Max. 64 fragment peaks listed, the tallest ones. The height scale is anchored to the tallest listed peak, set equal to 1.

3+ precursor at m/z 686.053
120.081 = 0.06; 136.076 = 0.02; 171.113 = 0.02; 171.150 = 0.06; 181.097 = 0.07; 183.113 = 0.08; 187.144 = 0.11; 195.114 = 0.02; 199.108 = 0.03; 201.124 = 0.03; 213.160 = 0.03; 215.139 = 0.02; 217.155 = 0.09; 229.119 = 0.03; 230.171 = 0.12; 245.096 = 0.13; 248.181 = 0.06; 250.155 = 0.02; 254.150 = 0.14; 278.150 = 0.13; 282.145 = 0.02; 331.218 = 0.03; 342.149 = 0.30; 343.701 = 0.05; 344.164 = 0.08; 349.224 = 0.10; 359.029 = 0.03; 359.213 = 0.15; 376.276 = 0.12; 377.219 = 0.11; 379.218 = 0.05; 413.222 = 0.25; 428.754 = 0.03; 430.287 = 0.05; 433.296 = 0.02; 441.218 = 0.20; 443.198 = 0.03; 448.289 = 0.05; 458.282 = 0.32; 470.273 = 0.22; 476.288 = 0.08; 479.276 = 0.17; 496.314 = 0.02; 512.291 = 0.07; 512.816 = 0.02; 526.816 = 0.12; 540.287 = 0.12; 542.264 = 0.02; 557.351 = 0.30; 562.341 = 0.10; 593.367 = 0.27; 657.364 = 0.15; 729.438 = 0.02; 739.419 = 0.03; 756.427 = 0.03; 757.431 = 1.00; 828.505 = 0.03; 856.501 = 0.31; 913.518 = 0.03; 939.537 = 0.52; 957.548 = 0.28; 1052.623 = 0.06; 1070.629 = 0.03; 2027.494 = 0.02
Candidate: (+229.16)-EVVEAVTIVETPPM(+15.99)VVV
Assignment confidence: 0.70
Competing matches: (+229.16)-EVVEAVTIVETPP(+15.99)MVVV (0.15); (+229.16)-EVVEAVTIVETP(+15.99)PMVVV (0.15)
Same sequence; the site is what is uncertain.
Taxon: Homo sapiens
Annotated peaks (top candidate):
* 217.16 = y2
* 657.36 = y6
* 359.21 = b1
* 458.28 = b2
* 557.35 = b3
* 757.43 = b5
* 856.50 = b6
* 957.55 = b7
* 1070.63 = b8
* 496.31 = y5-CH4SO
* 593.37 = y6-CH4SO
* 739.42 = b5-H2O
* 939.54 = b7-H2O
* 1052.62 = b8-H2O
* 331.22 = a1
* 430.29 = a2
* 729.44 = a5
* 828.51 = a6
* 171.11 = AV internal
* 181.10 = TP-H2O internal
* 183.11 = VT-H2O internal
* 187.14 = TI-CO internal
* 195.11 = PP internal
* 199.11 = TP internal
* 201.12 = VT internal
* 213.16 = IV internal
* 215.14 = TI internal
* 229.12 = VE internal
* 245.10 = PM(+15.99) internal
* 342.15 = PPM(+15.99) internal
* 344.16 = PM(+15.99)V internal
* 441.22 = PPM(+15.99)V internal
* 443.20 = TPPM(+15.99) internal
* 540.29 = PPM(+15.99)VV internal
* 230.17 = tag ion

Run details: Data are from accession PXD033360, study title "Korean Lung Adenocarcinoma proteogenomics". The biological source of the sample is Homo sapiens. Experimental condition: material: lung tissue; clinical group: never-smoker lung adenocarcinoma without EGFR or ALK alteration; extract: tryptic peptides, high-pH reversed-phase fraction, global proteome; fraction: 6. Digestion enzyme: trypsin. Precursors were fragmented using HCD; instrument: Q Exactive.